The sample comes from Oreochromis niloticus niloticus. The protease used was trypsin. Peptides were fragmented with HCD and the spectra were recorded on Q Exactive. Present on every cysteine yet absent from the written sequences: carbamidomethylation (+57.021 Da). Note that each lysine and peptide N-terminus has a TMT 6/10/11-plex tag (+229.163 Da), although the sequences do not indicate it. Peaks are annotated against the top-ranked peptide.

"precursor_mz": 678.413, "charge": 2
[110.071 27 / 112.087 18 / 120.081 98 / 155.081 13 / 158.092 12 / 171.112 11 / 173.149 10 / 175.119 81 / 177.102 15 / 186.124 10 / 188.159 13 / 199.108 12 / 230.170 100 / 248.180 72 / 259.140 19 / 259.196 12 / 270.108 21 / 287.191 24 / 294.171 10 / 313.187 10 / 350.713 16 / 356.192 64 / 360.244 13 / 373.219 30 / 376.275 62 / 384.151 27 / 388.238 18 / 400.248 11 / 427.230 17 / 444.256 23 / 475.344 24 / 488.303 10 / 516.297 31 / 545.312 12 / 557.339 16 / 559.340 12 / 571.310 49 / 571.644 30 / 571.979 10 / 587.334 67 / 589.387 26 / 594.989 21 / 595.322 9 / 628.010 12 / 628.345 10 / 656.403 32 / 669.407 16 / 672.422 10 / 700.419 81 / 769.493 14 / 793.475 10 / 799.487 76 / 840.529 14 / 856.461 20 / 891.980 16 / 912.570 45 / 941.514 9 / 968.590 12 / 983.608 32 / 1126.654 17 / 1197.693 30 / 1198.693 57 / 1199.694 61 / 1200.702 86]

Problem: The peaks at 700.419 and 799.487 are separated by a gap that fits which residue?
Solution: Spacing 99.068 -> valine (V), residue mass 99.068.

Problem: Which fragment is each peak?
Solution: y1+ +R at 175.119, y3+ +PT at 373.219, y4+ +A at 444.256, y5+ +L at 557.339, y6+ +V at 656.403, y7+ +L at 769.493, y8+ +A at 840.529, y9+ +Q at 968.590, b1+ +G at 287.191, b2+ +T at 388.238, b3+ +Q at 516.297, b4+ +A at 587.334, b5+ +L at 700.419, b6+ +V at 799.487, b7+ +L at 912.570, b8+ +A at 983.608, y1-NH3+ at 158.092, y2-NH3+ at 259.140, y3-NH3+ at 356.192, y4-NH3+ at 427.230, a1+ at 259.196, a2+ at 360.244, a3+ at 488.303, a4+ at 559.340, a5+ at 672.422, prec-H2O++ at 669.407, int(PT-CO) at 171.112, int(PT) at 199.108, int(QAL) at 313.187, immonium R-NH3 at 112.087, whole tag at 230.170

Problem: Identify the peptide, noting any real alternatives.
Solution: GTQALVLAPTR
Confidence: 0.99